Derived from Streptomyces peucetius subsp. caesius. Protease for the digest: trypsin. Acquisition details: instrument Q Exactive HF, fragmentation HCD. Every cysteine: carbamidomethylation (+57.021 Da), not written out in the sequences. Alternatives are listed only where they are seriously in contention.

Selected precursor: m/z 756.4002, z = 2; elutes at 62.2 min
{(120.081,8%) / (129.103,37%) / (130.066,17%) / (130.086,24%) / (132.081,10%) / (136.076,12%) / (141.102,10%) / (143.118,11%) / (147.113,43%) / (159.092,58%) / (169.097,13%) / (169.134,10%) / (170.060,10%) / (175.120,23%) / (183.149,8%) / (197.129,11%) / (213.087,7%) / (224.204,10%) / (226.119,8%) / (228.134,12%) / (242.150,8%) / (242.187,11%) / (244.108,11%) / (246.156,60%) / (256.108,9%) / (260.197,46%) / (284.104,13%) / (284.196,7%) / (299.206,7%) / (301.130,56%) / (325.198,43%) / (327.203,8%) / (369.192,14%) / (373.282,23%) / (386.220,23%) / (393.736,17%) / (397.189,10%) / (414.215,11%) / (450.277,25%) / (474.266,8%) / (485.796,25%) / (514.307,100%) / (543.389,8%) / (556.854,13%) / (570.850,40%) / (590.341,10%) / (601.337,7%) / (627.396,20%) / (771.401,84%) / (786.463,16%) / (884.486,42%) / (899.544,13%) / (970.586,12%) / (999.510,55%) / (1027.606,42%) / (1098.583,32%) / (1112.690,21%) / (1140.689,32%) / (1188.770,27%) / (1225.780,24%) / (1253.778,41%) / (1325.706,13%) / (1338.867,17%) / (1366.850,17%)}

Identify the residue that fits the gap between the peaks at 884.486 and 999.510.
Gap 115.024: aspartate (D), residue mass 115.027.

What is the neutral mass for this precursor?
(m/z − 1.00728) × 2 = 1510.786 Da.

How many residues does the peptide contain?
Its length is 14 residues.

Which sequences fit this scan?
WGGLVDLPAELDAR
Est. probability: 0.99

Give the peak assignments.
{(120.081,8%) ? / (129.103,37%) ? / (130.066,17%) ? / (130.086,24%) ? / (132.081,10%) ? / (136.076,12%) ? / (141.102,10%) ? / (143.118,11%) ? / (147.113,43%) ? / (159.092,58%) immonium W / (169.097,13%) ? / (169.134,10%) ? / (170.060,10%) ? / (175.120,23%) y1 / (183.149,8%) ? / (197.129,11%) ? / (213.087,7%) ? / (224.204,10%) ? / (226.119,8%) ? / (228.134,12%) internal GGL / (242.150,8%) ? / (242.187,11%) ? / (244.108,11%) b2 / (246.156,60%) y2 / (256.108,9%) ? / (260.197,46%) ? / (284.104,13%) ? / (284.196,7%) ? / (299.206,7%) ? / (301.130,56%) b3 / (325.198,43%) ? / (327.203,8%) internal GGLV / (369.192,14%) ? / (373.282,23%) ? / (386.220,23%) a4 / (393.736,17%) ? / (397.189,10%) ? / (414.215,11%) b4 / (450.277,25%) ? / (474.266,8%) y4 / (485.796,25%) ? / (514.307,100%) ? / (543.389,8%) ? / (556.854,13%) ? / (570.850,40%) ? / (590.341,10%) ? / (601.337,7%) ? / (627.396,20%) ? / (771.401,84%) y7 / (786.463,16%) ? / (884.486,42%) y8 / (899.544,13%) ? / (970.586,12%) ? / (999.510,55%) y9 / (1027.606,42%) ? / (1098.583,32%) y10 / (1112.690,21%) ? / (1140.689,32%) ? / (1188.770,27%) ? / (1225.780,24%) ? / (1253.778,41%) ? / (1325.706,13%) y13 / (1338.867,17%) ? / (1366.850,17%) ?}

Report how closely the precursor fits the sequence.
Expected m/z 756.3963; deviation +5.2 ppm.

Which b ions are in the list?
b2, b3 and b4.

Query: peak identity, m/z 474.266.
m/z 474.266 = y4; the last 4 residues (LDAR), charge 1+.

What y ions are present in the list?
y1, y2, y4, y7, y8, y9, y10 and y13.